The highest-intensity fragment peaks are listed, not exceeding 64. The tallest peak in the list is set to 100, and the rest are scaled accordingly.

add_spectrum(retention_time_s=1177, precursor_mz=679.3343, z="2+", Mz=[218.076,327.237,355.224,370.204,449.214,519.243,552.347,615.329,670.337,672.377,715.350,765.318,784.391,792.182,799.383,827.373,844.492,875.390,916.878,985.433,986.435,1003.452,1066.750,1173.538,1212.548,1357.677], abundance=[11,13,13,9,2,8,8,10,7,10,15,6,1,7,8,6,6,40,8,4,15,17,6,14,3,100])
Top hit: LAGIQC(cam)PVGDEAK
How sure: probable
Explained intensity: 63% | Protein match: Threonine dehydratase (PDIGIT_LOCUS9189, A0A9W4UI29) | Residues: 532-544 | Organism: Periconia digitata | Cleavage: one end was not made by the enzyme | Order not shown by the fragments: L1-A2, G3-I4, P7-V8, G9-K13
Peaks accounted for:
- 519.243: y5
- 670.337: precursor-H2O 2+
- 715.350: y7
- 875.390: y8
- 985.433: y9-H2O
- 986.435: y9-NH3
- 1003.452: y9
- 1173.538: y11
- 1357.677: precursor

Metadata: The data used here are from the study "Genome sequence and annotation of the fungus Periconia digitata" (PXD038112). This one is from Periconia digitata. Recorded for this sample: strain: Y3 (CNCM I-4278); material: mycelium. Digest: trypsin. Spectrometer: timsTOF Pro.